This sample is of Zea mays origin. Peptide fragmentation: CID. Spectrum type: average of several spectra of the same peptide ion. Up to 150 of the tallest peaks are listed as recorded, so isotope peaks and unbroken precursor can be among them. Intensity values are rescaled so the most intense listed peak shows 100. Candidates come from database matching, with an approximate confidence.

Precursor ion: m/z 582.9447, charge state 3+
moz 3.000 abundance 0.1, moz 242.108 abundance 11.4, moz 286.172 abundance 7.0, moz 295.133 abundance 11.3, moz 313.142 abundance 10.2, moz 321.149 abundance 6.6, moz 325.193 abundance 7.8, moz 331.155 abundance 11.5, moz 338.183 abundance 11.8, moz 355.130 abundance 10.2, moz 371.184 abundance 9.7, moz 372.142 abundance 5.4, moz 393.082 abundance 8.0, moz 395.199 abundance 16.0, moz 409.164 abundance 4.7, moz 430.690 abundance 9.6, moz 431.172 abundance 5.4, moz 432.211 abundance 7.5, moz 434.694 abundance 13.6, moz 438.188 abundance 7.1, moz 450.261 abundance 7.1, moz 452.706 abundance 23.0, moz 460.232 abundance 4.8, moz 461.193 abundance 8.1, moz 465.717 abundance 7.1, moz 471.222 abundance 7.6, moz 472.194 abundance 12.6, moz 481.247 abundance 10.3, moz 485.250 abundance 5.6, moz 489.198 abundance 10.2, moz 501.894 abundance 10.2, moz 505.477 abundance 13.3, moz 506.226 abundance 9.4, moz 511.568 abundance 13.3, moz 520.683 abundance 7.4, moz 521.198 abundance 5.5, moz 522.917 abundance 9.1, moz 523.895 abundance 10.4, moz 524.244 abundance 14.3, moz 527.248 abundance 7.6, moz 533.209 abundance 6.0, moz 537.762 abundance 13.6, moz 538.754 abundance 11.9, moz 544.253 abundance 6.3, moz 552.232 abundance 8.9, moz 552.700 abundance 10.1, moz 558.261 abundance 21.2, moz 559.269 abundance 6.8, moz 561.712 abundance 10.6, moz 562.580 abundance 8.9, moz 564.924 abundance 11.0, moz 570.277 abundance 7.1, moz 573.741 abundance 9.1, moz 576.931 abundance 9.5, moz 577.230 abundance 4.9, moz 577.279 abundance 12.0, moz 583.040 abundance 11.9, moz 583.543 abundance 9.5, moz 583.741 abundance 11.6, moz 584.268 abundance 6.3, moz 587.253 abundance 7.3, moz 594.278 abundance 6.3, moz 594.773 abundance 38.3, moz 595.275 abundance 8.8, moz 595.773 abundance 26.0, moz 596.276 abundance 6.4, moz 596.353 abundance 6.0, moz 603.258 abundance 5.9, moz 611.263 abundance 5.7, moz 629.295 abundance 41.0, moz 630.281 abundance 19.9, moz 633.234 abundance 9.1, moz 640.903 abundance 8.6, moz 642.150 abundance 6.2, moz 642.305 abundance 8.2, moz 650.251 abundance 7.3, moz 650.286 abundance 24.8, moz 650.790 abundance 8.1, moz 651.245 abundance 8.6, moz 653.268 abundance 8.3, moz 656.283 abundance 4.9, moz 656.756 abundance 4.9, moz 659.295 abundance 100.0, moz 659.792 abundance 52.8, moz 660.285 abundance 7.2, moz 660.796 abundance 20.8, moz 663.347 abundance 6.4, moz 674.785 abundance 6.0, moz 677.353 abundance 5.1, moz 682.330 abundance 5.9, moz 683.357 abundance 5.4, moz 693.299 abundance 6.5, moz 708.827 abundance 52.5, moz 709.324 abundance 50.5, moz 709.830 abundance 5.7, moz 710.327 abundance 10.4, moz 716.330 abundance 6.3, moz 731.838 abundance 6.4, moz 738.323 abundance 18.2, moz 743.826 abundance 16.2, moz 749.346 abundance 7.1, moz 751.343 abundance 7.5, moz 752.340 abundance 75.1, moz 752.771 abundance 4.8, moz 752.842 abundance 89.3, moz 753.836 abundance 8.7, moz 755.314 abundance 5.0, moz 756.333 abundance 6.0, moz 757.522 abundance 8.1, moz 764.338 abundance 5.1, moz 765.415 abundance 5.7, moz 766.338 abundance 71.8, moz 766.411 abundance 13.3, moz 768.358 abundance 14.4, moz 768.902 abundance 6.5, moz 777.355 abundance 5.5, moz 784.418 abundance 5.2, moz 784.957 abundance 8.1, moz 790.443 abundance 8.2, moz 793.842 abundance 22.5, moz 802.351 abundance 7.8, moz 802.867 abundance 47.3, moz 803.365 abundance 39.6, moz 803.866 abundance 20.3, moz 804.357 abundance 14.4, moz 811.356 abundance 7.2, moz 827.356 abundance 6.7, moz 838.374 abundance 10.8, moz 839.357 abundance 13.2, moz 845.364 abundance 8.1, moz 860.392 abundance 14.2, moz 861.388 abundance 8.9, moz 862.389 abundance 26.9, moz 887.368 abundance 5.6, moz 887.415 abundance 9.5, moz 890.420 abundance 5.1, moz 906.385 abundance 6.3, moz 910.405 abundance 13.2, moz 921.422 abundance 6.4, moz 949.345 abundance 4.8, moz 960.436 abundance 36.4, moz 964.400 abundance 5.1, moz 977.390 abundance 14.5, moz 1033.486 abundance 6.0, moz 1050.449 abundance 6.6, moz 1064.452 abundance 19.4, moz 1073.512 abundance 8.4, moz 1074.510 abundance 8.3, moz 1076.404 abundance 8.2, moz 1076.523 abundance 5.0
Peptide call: AATSVEDLGHHAGYYR
Probability: 99%
Other contenders: none
PTMs: none
Chemical formula: C76H111N23O25
Calculated monoisotopic mass: 1745.8121 Da
Explained intensity: 46%
Order taken from the database: G9-H10, G13-Y14, Y15-R16
Peaks accounted for:
b4-H2O	313.14
y2-NH3	321.15
b4	331.16
y2	338.18
int(SVED)	431.17
y13³⁺	501.89
y4	558.26
y4 13C	559.27
p-H2O³⁺	576.93
y10²⁺	594.77
y10²⁺ 13C	595.28
y5	629.30
y11-H2O²⁺	650.29
y11-H2O²⁺ 13C	650.79
b7-H2O	656.28
y11²⁺	659.30
y11²⁺ 13C	659.79
y11²⁺ 13C2	660.29
y12²⁺	708.83
y12²⁺ 13C	709.32
y12²⁺ 13C2	709.83
y13-NH3²⁺	743.83
y13²⁺	752.34
y13²⁺ 13C	752.84
y6	766.34
y14²⁺	802.87
y14²⁺ 13C	803.37
y14²⁺ 13C2	803.87
y14²⁺ 13C3	804.36
y15²⁺	838.37
y8	960.44
y9	1073.51
y9 13C	1074.51